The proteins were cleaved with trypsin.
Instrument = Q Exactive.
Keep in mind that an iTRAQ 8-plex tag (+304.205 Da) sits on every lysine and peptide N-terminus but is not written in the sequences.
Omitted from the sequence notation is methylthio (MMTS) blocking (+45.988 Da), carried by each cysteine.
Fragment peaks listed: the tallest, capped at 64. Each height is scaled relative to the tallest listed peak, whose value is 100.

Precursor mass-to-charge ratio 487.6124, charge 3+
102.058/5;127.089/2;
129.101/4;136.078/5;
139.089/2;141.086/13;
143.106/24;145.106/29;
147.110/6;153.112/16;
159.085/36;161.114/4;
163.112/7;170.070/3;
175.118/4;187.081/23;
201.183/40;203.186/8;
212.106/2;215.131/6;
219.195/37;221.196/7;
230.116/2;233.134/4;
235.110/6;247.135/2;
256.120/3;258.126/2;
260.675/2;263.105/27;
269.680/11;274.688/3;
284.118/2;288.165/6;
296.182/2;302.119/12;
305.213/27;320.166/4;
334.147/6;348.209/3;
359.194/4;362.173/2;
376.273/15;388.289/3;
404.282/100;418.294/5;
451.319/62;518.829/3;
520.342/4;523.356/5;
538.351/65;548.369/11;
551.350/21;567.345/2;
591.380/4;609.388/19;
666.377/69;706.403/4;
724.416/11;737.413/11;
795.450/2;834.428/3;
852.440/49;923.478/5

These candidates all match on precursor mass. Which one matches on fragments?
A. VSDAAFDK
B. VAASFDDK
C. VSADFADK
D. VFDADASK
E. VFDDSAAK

Which one? D, VFDADASK.

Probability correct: 0.99
Fragment ions:
- 235.110: internal FD-CO
- 260.675: y(2)-H2O 2+
- 263.105: internal FD
- 269.680: y(2) 2+
- 305.213: intact tag
- 404.282: b(1)
- 451.319: y(1)
- 520.342: y(2)-H2O
- 523.356: a(2)
- 538.351: y(2)
- 551.350: b(2)
- 591.380: y(3)-H2O
- 609.388: y(3)
- 666.377: b(3)
- 706.403: y(4)-H2O
- 724.416: y(4)
- 737.413: b(4)
- 795.450: y(5)
- 834.428: b(5)-H2O
- 852.440: b(5)
- 923.478: b(6)